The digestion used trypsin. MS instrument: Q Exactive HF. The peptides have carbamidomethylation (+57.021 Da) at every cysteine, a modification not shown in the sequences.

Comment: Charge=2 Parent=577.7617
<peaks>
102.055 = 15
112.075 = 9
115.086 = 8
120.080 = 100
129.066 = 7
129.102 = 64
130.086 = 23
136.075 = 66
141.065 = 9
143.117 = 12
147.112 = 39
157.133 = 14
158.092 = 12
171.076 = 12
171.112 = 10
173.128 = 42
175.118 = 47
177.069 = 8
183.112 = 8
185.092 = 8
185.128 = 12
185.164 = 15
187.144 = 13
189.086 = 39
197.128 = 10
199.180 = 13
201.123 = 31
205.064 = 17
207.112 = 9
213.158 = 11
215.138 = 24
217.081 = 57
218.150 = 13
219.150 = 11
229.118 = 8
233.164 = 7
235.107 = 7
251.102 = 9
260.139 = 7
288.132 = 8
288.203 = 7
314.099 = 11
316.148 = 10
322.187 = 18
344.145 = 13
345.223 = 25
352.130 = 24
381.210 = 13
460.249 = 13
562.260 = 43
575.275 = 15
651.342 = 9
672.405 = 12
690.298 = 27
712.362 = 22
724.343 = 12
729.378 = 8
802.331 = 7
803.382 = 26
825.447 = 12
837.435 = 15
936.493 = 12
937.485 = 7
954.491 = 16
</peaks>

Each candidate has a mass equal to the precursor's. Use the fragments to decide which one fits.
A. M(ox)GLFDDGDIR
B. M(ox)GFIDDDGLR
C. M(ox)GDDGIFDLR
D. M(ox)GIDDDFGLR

M(ox)GFIDDDGLR, choice B. Count the b and y ions that match: 6 for A, 9 for B, 3 for C and 4 for D.

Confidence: confident
Annotation:
- 175.118: y1
- 288.203: y2
- 345.223: y3
- 460.249: y4
- 575.275: y5
- 690.298: y6
- 803.382: y7
- 205.064: b2
- 352.130: b3
- 158.092: y1-NH3
- 141.065: b2-CH4SO
- 288.132: b3-CH4SO
- 177.069: a2
- 344.145: int IDD
- 120.080: immonium F